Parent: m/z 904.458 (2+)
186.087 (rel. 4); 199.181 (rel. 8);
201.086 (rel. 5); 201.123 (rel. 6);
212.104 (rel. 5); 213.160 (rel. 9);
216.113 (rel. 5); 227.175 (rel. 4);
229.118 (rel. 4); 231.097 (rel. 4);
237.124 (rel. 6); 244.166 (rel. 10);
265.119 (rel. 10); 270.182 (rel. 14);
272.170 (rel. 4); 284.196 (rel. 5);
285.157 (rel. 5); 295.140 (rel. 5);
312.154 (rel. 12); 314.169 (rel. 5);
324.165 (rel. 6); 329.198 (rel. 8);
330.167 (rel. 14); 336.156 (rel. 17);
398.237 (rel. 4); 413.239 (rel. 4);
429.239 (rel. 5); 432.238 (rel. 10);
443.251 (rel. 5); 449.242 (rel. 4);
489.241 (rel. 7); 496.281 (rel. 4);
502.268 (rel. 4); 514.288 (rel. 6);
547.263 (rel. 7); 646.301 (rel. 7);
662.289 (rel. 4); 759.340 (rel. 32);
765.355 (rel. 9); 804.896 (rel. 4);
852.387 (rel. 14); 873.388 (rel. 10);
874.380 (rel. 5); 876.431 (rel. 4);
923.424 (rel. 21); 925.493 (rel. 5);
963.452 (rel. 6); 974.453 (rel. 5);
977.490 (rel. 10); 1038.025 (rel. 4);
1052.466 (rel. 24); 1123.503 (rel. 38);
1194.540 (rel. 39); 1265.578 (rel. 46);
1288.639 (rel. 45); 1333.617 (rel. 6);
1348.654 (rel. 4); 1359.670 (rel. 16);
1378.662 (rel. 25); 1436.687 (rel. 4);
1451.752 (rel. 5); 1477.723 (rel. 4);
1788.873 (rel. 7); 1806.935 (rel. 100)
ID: VTEVLAAAEASFEGAGER via the M+1 peak
Chance of being right: 90%
PTMs: none
Explained intensity: 38%
Order taken from the database: V1-T2, F12-E13, G14-R18
Ions assigned: 186.087: internal GAG, 201.123: b2, 284.196: internal VLA, 312.154: b3-H2O, 330.167: b3, 413.239: internal EVLA, 429.239: b4, 443.251: internal TEVL, 489.241: y5, 765.355: y7, 852.387: y8, 923.424: y9, 1052.466: y10, 1123.503: y11, 1194.540: y12, 1265.578: y13, 1378.662: y14, 1477.723: y15
Likely also present: TYALAPSATWMIGNSPK [z=2] - 244.166: y2, 265.119: b2, 336.156: b3, 449.242: b4, 1288.639: y12, 1359.670: y13

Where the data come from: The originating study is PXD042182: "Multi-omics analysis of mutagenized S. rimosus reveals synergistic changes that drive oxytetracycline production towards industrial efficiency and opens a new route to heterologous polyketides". The sample was obtained from Streptomyces rimosus subsp. rimosus. The proteins underwent trypsin digestion. MS used: Q Exactive HF. Fragment m/z values are singly charged equivalents where a charge could be assigned, and as recorded otherwise.